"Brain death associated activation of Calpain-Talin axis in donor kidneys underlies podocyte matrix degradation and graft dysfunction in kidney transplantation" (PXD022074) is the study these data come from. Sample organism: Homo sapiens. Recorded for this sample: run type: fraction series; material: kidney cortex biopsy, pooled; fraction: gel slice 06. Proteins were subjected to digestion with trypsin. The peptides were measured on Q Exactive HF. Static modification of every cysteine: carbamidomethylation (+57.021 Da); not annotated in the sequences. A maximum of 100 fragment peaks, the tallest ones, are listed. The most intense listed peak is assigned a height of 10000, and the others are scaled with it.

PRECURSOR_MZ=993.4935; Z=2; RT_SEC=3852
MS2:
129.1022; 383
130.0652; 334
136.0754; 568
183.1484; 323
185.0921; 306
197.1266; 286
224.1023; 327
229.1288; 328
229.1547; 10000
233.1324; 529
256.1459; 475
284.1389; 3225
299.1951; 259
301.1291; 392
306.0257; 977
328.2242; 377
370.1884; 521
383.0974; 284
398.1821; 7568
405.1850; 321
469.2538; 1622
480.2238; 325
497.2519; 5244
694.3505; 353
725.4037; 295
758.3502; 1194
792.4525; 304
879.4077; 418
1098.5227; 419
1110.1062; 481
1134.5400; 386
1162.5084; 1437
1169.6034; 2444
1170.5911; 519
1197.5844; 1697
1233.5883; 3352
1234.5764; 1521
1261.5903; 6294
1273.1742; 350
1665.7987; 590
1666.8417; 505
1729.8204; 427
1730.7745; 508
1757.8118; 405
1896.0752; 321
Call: M(+15.99)IPRDEPGSYVPWNVPI (good, 90%)
Modified residues: oxidation on M1
Intensity explained: 75%
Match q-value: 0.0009
From protein: Aldehyde oxidase (AOX1, Q06278)
Species: Homo sapiens
Observed mass: 1984.972 Da
Ion assignments: 136.0754 imm(Y); 197.1266 b2-64; 229.1547 y2; 233.1324 a2; 256.1459 internal-PW-28; 284.1389 internal-PW; 301.1291 internal-WN; 328.2242 y3; 398.1821 internal-PWN; 497.2519 b4-17; 694.3505 b6-64; 725.4037 y6; 758.3502 b6; 879.4077 b15(2+); 1098.5227 b10-64; 1162.5084 b10; 1197.5844 b11-64; 1233.5883 a11; 1261.5903 b11; 1757.8118 b15